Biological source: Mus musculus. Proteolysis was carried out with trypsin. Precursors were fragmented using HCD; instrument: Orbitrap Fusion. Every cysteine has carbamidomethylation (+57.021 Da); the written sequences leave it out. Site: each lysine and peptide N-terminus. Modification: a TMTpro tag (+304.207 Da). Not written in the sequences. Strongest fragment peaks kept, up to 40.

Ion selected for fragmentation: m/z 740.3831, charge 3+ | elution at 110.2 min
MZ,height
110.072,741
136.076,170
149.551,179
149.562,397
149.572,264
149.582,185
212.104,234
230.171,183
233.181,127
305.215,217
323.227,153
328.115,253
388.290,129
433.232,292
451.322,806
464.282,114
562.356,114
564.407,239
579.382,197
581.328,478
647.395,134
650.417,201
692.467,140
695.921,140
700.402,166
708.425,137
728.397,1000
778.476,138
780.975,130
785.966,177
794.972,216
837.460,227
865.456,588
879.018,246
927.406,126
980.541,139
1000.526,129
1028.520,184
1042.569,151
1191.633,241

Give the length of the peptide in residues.
13 residues long.

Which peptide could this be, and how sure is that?
FEFHYPNSDQAQK
Estimated probability: 99%

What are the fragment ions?
110.072 immonium H, 136.076 immonium Y, 212.104 int(PN), 305.215 intact tag, 433.232 b4 2+, 451.322 y1, 562.356 y2-NH3, 579.382 y2, 581.328 b2, 650.417 y3, 700.402 a3, 728.397 b3, 778.476 y4, 837.460 a4, 865.456 b4, 980.541 y6, 1000.526 a5, 1028.520 b5, 1191.633 y8

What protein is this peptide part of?
Coiled-coil and C2 domain-containing protein 1B (Cc2d1b, Q8BRN9), residues 718 to 730.

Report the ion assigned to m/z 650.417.
The m/z 650.417 peak is y3, meaning the last 3 residues (AQK), charge 1+.

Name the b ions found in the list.
b2, b3, b4 and b5.

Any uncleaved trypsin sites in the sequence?
The peptide contains none.